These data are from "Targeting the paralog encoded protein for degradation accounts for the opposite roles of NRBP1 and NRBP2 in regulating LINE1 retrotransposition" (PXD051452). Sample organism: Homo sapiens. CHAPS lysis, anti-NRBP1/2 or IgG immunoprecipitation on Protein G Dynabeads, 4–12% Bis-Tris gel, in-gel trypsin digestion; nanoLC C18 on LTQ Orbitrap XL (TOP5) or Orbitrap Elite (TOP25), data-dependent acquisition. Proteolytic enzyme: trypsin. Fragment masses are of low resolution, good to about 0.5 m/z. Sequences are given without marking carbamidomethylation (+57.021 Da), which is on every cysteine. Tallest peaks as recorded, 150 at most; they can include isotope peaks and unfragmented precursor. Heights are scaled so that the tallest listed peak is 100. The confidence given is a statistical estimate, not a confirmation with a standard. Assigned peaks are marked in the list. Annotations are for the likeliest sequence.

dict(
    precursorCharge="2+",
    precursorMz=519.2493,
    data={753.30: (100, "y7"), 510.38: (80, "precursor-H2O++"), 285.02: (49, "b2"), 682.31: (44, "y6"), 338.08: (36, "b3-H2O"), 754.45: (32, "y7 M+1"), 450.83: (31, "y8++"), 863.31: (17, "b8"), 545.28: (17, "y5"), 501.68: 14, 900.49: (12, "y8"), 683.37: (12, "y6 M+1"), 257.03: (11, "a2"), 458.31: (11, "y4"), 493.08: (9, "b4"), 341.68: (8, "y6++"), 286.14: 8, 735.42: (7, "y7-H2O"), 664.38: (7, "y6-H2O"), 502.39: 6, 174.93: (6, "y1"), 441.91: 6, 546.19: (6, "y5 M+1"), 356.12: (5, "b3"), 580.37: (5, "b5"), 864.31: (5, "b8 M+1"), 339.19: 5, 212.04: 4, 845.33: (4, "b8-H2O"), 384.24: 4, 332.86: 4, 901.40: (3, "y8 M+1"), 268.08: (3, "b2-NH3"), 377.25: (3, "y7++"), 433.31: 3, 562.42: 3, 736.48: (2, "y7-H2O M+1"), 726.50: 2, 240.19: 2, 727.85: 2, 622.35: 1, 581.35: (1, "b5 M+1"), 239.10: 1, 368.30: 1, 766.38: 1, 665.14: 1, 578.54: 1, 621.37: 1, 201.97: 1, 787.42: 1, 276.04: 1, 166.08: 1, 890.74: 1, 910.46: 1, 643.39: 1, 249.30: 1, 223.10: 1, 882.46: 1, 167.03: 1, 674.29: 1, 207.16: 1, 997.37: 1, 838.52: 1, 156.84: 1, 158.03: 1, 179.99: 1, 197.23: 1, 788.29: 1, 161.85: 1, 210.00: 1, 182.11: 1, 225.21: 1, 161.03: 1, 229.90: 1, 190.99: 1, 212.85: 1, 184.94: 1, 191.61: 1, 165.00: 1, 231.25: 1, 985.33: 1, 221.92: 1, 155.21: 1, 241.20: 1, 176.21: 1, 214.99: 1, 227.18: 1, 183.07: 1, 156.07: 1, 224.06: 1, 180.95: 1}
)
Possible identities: {"HFAHSPADR": "confident, 99%"}
Chemical formula: C45H64N16O13
Error: +0.2 ppm
Intensity explained: 86%
Cleavages seen: 6 of 8
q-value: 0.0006
Observed mass: 1036.484 Da